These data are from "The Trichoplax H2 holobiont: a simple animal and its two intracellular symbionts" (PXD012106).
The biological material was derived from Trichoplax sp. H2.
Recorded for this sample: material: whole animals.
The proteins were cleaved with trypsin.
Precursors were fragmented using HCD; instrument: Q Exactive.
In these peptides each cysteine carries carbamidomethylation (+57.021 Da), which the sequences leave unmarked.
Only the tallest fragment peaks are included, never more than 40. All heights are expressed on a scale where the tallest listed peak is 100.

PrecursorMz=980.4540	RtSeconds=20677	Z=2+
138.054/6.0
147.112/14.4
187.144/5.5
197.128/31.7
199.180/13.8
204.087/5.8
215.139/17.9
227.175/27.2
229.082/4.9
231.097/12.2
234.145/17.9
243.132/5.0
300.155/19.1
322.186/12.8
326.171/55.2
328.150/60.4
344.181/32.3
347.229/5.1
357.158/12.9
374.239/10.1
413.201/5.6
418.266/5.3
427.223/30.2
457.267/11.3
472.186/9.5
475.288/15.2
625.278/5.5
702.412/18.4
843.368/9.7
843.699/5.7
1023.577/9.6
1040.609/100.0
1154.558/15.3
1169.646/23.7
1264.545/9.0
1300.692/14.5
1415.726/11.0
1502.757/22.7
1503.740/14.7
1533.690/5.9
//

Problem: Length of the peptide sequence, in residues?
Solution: Number of residues: 17.

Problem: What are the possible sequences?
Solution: (+42.01)-ADVVESYSYEDIEAISK
Est. probability: 0.99

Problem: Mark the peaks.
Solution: 147.11 (y1), 234.15 (y2), 347.23 (y3), 418.27 (y4), 1154.56 (y10), 1533.69 (y13), 229.08 (b2), 328.15 (b3), 427.22 (b4), 625.28 (b6-H2O), 300.16 (a3)

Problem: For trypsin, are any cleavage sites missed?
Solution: There are none.